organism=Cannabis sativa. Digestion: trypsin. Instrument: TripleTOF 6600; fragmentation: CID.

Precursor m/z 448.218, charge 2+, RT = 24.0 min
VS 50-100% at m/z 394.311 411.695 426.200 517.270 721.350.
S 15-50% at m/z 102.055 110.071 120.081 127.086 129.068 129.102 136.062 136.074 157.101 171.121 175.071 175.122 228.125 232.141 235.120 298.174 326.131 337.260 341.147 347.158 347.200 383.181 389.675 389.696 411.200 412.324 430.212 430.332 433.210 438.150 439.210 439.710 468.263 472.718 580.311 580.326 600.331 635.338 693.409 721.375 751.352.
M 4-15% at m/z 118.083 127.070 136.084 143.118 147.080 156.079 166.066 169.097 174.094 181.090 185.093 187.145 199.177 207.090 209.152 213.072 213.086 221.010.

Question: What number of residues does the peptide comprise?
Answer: It has 9 residues.

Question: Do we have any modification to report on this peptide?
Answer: No, none.

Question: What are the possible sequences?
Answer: {"SSGFGLDGR": "90%"}

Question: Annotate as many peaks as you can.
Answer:
120.081 → imm(F)
175.071 → b2
175.122 → y1
232.141 → y2
439.210 → p-H2O 2+
439.710 → p-NH3 2+
517.270 → y5
721.375 → y7

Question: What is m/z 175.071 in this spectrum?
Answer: Ion: b2. m/z: 175.071. Corresponds to the first 2 residues (SS), charge 1+.

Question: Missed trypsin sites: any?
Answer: Count: 0.

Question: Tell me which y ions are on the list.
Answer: y1, y2, y5 and y7.

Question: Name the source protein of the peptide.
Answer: Protein SIEVE ELEMENT OCCLUSION B (G4B88_006299, A0A7J6IBD9), residues 1592 to 1600; number of other genes with the same peptide: 1.